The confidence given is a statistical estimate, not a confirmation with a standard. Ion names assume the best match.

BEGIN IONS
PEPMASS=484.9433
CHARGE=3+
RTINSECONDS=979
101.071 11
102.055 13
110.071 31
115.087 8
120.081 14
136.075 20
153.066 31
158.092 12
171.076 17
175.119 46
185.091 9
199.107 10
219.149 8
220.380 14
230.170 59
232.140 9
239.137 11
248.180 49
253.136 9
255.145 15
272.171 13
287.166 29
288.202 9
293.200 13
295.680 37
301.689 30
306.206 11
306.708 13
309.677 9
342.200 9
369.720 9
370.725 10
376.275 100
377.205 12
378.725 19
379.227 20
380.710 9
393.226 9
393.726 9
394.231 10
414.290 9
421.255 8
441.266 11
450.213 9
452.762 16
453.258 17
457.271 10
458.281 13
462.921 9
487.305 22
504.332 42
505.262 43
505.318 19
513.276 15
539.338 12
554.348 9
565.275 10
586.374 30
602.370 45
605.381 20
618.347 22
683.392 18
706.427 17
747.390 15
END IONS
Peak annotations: 376.275: y1, 504.332: y2, 605.381: y3, 706.427: y4, 377.205: b1, 505.262: b2, 618.347: b3, 747.390: b4, 487.305: y2-NH3, 441.266: b2-CH4SO, 554.348: b3-CH4SO, 683.392: b4-CH4SO, 101.071: imm Q, 102.055: imm E, 230.170: intact tag
Leading candidate: (+229.16)-M(+15.99)QIETTQK(+229.16) - 99%
PTMs: a TMT 6/10/11-plex tag on the N-terminus, oxidation on M1 and a TMT 6/10/11-plex tag on K8
Formula: C56[13C]8H111N13[15N]2O20S
Calculated mass: 1451.8060 Da
Error: +1.5 ppm
Share of listed intensity explained: 34%
Cleavages seen: 7 of 7
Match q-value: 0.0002
Observed mass: 1451.808 Da
Order not fixed by the main ion series: none

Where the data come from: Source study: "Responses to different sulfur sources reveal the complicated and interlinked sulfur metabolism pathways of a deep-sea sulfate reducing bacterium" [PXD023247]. Sample species: Oceanidesulfovibrio marinus. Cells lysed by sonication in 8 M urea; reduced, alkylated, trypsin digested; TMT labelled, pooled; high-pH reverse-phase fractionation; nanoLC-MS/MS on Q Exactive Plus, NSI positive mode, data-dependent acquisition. Sample details: run type: fraction series; strain: CS1; material: cells. The protease here was trypsin. Spectra from Q Exactive Plus, fragmentation method HCD.